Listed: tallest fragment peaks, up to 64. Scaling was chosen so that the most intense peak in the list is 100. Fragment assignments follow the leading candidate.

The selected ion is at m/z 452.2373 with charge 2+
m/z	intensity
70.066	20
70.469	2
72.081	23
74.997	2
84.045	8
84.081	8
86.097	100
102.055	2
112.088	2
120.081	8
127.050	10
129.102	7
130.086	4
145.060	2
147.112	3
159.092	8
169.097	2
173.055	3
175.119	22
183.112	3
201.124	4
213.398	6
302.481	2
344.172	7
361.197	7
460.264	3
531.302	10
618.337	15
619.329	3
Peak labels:
- 72.08: imm(V)
- 86.10: imm(L/I)
- 112.09: imm(R-NH3)
- 145.06: a2
- 159.09: imm(W)
- 173.06: b2
- 175.12: y1
- 183.11: int(LS-H2O)
- 201.12: int(LS)
- 344.17: y2-NH3
- 361.20: y2
- 460.26: y3
- 531.30: y4
- 618.34: y5
Proposed peptide: GDLSAVWR (prob. 99%)
Modified residues: none; Theoretical neutral mass: 902.4610 Da; Mass error: -1.1 ppm; Matched intensity: 71%; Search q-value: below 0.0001; Order taken from the database: G1-D2

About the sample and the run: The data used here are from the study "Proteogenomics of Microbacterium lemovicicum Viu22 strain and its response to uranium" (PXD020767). The material is from Microbacterium sp. LEw-1055. Sample conditions: strain: Viu22. Enzymatic digestion was performed using trypsin. MS used: Q Exactive HF.